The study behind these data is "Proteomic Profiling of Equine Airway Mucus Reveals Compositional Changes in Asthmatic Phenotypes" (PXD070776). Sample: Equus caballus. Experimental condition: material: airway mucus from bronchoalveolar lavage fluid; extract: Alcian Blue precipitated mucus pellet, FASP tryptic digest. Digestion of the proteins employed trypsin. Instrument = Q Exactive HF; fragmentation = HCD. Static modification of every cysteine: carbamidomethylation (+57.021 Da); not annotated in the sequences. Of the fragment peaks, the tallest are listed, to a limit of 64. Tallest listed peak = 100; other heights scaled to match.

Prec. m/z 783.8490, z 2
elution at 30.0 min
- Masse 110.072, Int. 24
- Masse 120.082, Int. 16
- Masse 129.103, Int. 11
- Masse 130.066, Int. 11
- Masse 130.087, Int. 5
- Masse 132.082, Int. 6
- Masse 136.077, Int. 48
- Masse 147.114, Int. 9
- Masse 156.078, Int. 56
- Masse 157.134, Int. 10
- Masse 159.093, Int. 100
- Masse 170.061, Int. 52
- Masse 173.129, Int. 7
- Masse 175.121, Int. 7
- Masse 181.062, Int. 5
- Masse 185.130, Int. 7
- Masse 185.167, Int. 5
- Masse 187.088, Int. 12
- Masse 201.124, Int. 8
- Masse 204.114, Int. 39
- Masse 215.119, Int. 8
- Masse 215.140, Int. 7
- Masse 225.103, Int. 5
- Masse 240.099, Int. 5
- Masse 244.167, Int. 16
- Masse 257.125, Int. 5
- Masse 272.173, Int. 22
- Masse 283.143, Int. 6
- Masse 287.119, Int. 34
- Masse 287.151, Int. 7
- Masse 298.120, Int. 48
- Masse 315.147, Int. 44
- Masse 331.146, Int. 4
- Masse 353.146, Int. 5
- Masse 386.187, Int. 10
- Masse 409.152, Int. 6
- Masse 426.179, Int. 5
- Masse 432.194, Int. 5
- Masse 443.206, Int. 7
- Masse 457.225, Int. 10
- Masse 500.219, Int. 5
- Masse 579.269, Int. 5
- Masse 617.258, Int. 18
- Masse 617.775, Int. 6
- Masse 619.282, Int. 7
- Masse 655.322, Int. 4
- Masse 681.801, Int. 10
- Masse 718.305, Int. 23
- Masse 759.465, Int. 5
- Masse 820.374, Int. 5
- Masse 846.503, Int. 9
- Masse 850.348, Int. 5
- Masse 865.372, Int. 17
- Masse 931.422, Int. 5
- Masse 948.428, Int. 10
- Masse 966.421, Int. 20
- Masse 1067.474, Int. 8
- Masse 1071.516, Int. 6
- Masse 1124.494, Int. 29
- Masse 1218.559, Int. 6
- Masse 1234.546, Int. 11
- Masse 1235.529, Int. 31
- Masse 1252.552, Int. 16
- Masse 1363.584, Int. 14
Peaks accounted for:
ion	m/z
H immonium	110.072
F immonium	120.082
y1	156.078
W immonium	159.093
internal QQ	257.125
y2	287.119
a2	287.151
b2-NH3	298.120
b2	315.147
internal CAV	331.146
y3	386.187
b3-NH3	426.179
internal TCAV	432.194
b3	443.206
y4	457.225
y5	617.258
y11-H2O(2+)	617.775
y12-H2O(2+)	681.801
y6	718.305
y7	865.372
y8	966.421
y9	1067.474
y10	1124.494
y11-H2O	1234.546
y11-NH3	1235.529
y11	1252.552
y12-NH3	1363.584
Suggested sequence: WQQGTTFTCAVMH - 99%
Modified residues: only the fixed ones | Calculated monoisotopic mass: 1565.6755 Da | Matched intensity: 60% | Bond coverage: 11 of 12 | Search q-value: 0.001 | Peptide ends: one end was not made by the enzyme